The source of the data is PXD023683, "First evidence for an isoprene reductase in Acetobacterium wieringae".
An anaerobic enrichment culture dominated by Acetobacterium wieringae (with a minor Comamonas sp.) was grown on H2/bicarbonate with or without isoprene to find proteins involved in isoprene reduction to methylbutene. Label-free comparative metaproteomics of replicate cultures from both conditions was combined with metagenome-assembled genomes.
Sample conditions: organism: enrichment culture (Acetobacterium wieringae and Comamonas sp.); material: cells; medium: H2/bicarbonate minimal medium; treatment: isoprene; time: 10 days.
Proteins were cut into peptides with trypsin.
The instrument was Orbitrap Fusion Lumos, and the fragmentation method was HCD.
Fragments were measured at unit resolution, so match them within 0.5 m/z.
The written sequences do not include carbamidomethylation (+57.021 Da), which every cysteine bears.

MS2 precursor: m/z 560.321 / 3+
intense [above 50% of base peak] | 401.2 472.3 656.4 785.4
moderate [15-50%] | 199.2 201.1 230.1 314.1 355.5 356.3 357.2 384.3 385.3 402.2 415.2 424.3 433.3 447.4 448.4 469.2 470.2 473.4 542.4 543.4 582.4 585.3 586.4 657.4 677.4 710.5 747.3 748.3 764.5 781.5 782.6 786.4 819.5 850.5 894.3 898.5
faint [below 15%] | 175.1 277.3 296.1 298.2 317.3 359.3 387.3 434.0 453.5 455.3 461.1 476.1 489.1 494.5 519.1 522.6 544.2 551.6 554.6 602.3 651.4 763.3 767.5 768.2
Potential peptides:
#1 LNQIIQAIEALAPER [99%]
Modifications: none; Cleavages seen: 10 of 14; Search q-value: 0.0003; Measured neutral mass: 1677.941 Da; Order not fixed by the main ion series: L1-Q3, P13-E14
Ions assigned: y1 175.1, y3^2 201.1, b3 356.3, y3 401.2, y4 472.3, b5 582.4, y5 585.3, y6 656.4, y6 isotope 657.4, b6 710.5, b7 781.5, b7 isotope 782.6, y7 785.4, y7 isotope 786.4, y8 898.5